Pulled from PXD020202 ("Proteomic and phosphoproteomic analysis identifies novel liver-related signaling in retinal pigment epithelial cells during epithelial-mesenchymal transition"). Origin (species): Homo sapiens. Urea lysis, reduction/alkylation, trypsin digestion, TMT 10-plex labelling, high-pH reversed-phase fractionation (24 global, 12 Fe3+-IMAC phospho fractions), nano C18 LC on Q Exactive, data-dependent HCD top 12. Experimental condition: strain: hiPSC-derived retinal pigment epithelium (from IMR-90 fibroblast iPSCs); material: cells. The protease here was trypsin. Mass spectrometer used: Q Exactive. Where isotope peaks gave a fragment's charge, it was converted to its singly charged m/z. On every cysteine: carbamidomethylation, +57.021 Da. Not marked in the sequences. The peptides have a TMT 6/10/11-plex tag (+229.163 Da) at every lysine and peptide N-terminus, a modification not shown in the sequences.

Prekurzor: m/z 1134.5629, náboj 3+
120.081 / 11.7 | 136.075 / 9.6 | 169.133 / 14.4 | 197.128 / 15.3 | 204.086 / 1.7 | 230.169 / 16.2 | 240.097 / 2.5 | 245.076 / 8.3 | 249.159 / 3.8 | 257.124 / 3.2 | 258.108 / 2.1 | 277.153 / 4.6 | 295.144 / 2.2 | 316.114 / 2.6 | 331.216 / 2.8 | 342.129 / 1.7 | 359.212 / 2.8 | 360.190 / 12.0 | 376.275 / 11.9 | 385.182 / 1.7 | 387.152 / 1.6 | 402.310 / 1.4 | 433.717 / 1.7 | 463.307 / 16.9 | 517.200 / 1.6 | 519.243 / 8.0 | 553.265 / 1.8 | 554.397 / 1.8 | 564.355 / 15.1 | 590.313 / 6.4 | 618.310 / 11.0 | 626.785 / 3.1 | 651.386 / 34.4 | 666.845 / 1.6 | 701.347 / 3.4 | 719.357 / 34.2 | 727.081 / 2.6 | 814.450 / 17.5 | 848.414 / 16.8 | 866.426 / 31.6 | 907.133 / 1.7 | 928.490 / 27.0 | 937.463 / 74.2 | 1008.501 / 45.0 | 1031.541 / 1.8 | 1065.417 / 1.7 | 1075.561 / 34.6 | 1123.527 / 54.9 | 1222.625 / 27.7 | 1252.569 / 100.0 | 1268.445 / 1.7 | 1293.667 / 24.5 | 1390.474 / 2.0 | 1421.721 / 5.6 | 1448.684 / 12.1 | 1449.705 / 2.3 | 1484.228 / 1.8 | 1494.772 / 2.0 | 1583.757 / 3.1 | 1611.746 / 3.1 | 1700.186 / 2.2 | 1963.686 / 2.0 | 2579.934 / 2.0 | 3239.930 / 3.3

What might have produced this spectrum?
ECVTFAADEPVYIAGQQAFFNYSTSK - 0.99

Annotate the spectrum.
{"376.275": "y1", "463.307": "y2", "564.355": "y3", "651.386": "y4", "814.450": "y5", "928.490": "y6", "1075.561": "y7", "1222.625": "y8", "1293.667": "y9", "1421.721": "y10", "359.212": "b1", "519.243": "b2", "618.310": "b3", "719.357": "b4", "866.426": "b5", "937.463": "b6", "1008.501": "b7", "1123.527": "b8", "1252.569": "b9", "1448.684": "b11", "1611.746": "b12", "701.347": "b4-H2O", "848.414": "b5-H2O", "331.216": "a1", "590.313": "a3", "1583.757": "a12", "169.133": "PV-CO internal", "197.128": "PV internal", "245.076": "DE internal", "249.159": "YI-CO internal", "257.124": "QQ internal", "258.108": "AAD internal", "277.153": "YI internal", "295.144": "FF internal", "316.114": "ADE internal", "342.129": "DEP internal", "360.190": "PVY internal", "385.182": "AGQQ internal", "387.152": "AADE internal", "120.081": "immonium F", "136.075": "immonium Y", "230.169": "tag ion"}

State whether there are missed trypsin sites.
No.

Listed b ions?
b1, b2, b3, b4, b5, b6, b7, b8, b9, b11 and b12.

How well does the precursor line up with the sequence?
With a calculated m/z of 1134.5637, the error comes to -0.7 ppm.

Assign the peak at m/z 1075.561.
The signal at m/z 1075.561 is annotated y7: the last 7 residues (FNYSTSK), charge 1+.